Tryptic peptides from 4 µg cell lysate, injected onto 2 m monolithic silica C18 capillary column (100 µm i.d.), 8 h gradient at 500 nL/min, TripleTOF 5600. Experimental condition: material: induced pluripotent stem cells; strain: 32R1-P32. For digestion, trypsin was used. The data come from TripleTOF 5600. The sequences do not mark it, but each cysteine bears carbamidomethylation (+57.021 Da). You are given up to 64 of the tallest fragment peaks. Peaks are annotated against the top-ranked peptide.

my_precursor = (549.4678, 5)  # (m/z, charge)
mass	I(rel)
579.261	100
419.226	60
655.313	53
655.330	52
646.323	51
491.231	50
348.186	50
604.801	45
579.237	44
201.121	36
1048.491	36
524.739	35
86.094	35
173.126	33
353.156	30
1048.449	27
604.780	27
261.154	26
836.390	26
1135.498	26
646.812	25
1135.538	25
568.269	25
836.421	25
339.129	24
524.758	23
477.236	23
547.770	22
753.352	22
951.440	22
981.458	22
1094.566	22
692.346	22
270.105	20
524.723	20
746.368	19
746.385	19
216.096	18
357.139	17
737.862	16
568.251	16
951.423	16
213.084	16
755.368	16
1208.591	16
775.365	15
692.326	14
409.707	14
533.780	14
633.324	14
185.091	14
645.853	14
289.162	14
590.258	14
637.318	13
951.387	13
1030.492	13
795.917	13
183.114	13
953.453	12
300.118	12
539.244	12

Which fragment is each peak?
86.094  imm(L/I)
173.126  internal-TV-CO
183.114  internal-TV-H2O
185.091  internal-SP
201.121  internal-TV
216.096  b2
261.154  y3
300.118  internal-SPD
348.186  y4
353.156  b3
357.139  internal-SPDG
409.707  b8²⁺
419.226  y5
491.231  b9²⁺
524.739  y11²⁺
547.770  b10²⁺
568.251  y12²⁺
579.261  y6
604.801  b11²⁺
646.323  b12-H2O²⁺
646.812  b12-NH3²⁺
655.313  b12²⁺
692.346  y7
746.368  b14-H2O²⁺
755.368  b14²⁺
795.917  b15-H2O²⁺
836.390  y9
951.423  y10
953.453  a9
981.458  b9
1048.491  y11
1135.498  y12
1208.591  b11

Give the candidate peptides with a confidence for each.
1) TNHIGHTGYLNTVTVSPDGSLCASGGK (0.99)

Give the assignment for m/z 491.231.
m/z: 491.231 | Ion: b9²⁺ | Description: the first 9 residues (TNHIGHTGY), charge 2+

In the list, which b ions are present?
b2, b3, b8, b9, b10, b11, b12 and b14.